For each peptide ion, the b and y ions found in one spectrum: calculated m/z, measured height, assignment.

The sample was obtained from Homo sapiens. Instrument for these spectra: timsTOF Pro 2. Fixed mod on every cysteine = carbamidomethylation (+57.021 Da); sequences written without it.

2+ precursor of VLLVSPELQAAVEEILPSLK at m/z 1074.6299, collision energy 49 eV
213.160 -- 1.00 <b(2)>
326.244 -- 0.20 <b(3)>
425.312 -- 0.77 <b(4)>
444.282 -- 0.93 <y(4)>
512.344 -- 0.61 <b(5)>
557.366 -- 0.94 <y(5)>
738.440 -- 0.78 <b(7)>
928.535 -- 0.60 <y(8)>
1098.641 -- 0.12 <y(10)>
1169.678 -- 0.09 <y(11)>
1591.894 -- 0.57 <b(15)>

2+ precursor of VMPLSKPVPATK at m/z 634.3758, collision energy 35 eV
248.160 -- 0.38 <y(2)>
416.250 -- 0.71 <y(4)>
441.253 -- 0.20 <b(4)>
528.285 -- 0.06 <b(5)>
612.372 -- 0.52 <y(6)>
740.466 -- 0.78 <y(7)>
827.499 -- 1.00 <y(8)>
852.501 -- 0.26 <b(8)>
940.583 -- 0.22 <y(9)>
1037.635 -- 0.71 <y(10)>
1121.639 -- 0.39 <b(11)>

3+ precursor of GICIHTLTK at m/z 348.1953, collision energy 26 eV
248.160 -- 0.74 <y(2)>
291.147 -- 0.09 <b(5)^2>
356.721 -- 1.00 <y(6)^2>
361.245 -- 0.77 <y(3)>
436.737 -- 0.82 <y(7)^2>
462.292 -- 0.47 <y(4)>
493.279 -- 0.77 <y(8)^2>
581.286 -- 0.92 <b(5)>
599.351 -- 0.87 <y(5)>
712.435 -- 0.82 <y(6)>
872.466 -- 0.64 <y(7)>

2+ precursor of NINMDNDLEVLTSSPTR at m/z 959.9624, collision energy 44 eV
460.251 -- 0.82 <y(4)>
547.283 -- 0.73 <y(5)>
588.245 -- 0.47 <b(5)>
648.331 -- 1.00 <y(6)>
761.415 -- 0.63 <y(7)>
860.484 -- 0.27 <y(8)>
930.399 -- 0.59 <b(8)>
989.526 -- 0.56 <y(9)>
1331.680 -- 0.62 <y(12)>
1372.641 -- 0.22 <b(12)>

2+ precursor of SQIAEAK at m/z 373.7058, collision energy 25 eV
329.182 -- 0.69 <b(3)>
400.219 -- 0.49 <b(4)>
418.230 -- 0.73 <y(4)>
529.262 -- 0.57 <b(5)>
531.314 -- 0.92 <y(5)>
659.372 -- 1.00 <y(6)>

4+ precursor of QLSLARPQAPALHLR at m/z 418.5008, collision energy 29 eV
288.203 -- 0.81 <y(2)>
353.722 -- 0.99 <y(6)^2>
425.262 -- 0.99 <y(3)>
538.346 -- 0.47 <y(4)>
609.383 -- 0.50 <y(5)>
615.365 -- 1.00 <y(11)^2>
671.907 -- 0.77 <y(12)^2>
706.436 -- 0.71 <y(6)>
715.423 -- 0.78 <y(13)^2>
777.473 -- 0.52 <y(7)>
905.532 -- 0.62 <y(8)>
1002.584 -- 0.60 <y(9)>

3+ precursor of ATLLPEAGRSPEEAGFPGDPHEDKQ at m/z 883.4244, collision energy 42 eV
286.176 -- 0.87 <b(3)>
463.204 -- 0.85 <y(8)^2>
511.731 -- 0.77 <y(9)^2>
519.241 -- 0.79 <y(4)>
611.825 -- 0.60 <b(12)^2>
625.356 -- 0.27 <b(6)>
740.376 -- 0.63 <b(15)^2>
753.353 -- 0.50 <y(6)>
813.910 -- 0.63 <b(16)^2>
868.380 -- 0.14 <y(7)>
870.379 -- 0.81 <y(16)^2>
948.460 -- 0.84 <b(19)^2>
1012.459 -- 0.64 <y(19)^2>
1022.454 -- 0.47 <y(9)>
1065.516 -- 0.07 <b(21)^2>
1125.506 -- 1.00 <y(21)^2>
1169.522 -- 0.51 <y(10)>
1182.049 -- 0.47 <y(22)^2>
1187.551 -- 0.45 <b(23)^2>
1222.643 -- 0.36 <b(12)>
1226.544 -- 0.19 <y(11)>
1238.591 -- 0.65 <y(23)^2>
1479.744 -- 0.43 <b(15)>